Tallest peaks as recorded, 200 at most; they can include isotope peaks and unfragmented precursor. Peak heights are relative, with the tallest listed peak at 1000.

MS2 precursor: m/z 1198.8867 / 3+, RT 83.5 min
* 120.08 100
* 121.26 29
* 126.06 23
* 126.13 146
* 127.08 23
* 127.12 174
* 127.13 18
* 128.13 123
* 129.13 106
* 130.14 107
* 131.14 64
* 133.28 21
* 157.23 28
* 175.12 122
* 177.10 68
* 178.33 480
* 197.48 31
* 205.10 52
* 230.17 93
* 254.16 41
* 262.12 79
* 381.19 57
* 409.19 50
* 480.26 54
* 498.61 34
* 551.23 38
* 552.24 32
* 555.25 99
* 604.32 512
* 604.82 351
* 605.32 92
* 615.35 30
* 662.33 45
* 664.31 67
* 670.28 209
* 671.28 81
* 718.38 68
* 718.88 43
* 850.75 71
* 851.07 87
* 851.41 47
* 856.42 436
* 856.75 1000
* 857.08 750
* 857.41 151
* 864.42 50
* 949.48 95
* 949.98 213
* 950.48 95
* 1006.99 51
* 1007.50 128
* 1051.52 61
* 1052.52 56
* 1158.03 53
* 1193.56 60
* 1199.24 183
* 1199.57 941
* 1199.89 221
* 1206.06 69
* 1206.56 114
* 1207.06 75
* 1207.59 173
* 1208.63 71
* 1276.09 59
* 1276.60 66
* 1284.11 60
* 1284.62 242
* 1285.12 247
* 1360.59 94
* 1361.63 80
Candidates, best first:
- GFGFVEFEDPRDADDAVYELDGK[TMT6plex]ELC[Carbamidomethyl]SER [very likely]
Modified residues: a TMT 6/10/11-plex tag on K23 and carbamidomethylation on C26 | Precursor mass error: -2.1 ppm | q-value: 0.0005 | Protein match: Serine/arginine-rich splicing factor 5 (SRSF5, Q13243) | Protein's organism: Homo sapiens
Peak annotations: imm. F = 120.08, tag reporter = 126.13, tag reporter = 127.12, tag reporter = 127.13, tag reporter = 128.13, tag reporter = 129.13, tag reporter = 130.14, tag reporter = 131.14, y1 = 175.12, a2 = 177.10, b2 = 205.10, cleaved tag = 230.17, b3 = 262.12, a4 = 381.19, b4 = 409.19, internal PRDAD = 555.25, y8++ = 604.32, y8++ 13C = 604.82, y8++ 13C2 = 605.32, y5 = 664.31, y10++ = 718.38, y12++ = 864.42, y14++ = 949.48, y14++ 13C = 949.98, y14++ 13C2 = 950.48, y15++ = 1006.99, y20++ = 1284.11

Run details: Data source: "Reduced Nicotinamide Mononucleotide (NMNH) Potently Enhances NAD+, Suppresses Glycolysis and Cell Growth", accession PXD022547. Species: Homo sapiens. Digested with trypsin. Instrument: Orbitrap Fusion Lumos; fragmentation: HCD.